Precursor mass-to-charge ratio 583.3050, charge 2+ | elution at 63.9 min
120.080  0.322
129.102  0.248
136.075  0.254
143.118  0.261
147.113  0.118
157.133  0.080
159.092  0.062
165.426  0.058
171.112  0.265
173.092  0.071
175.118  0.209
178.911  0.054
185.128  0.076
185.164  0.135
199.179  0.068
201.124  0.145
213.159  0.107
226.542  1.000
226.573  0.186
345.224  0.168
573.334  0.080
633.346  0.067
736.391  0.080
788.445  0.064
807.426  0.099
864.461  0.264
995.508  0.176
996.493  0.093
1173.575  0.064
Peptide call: AVMGAYLDGLR - almost certain, 99%
Precursor mass error: -0.6 ppm
Explained intensity: 38%
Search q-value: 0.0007
Measured neutral mass: 1164.595 Da
Ions assigned: {"y1+ +R": 175.118, "y3+ +GL": 345.224, "y5+ +LD": 573.334, "y6+ +Y": 736.391, "y7+ +A": 807.426, "y8+ +G": 864.461, "y9+ +M": 995.508, "b2+ +AV": 171.112, "a2+": 143.118, "Imm-Y": 136.075}

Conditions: Experimental condition: material: tomb wall material. Digestion enzyme: trypsin. How were the spectra acquired? On Orbitrap Exploris 480, using HCD.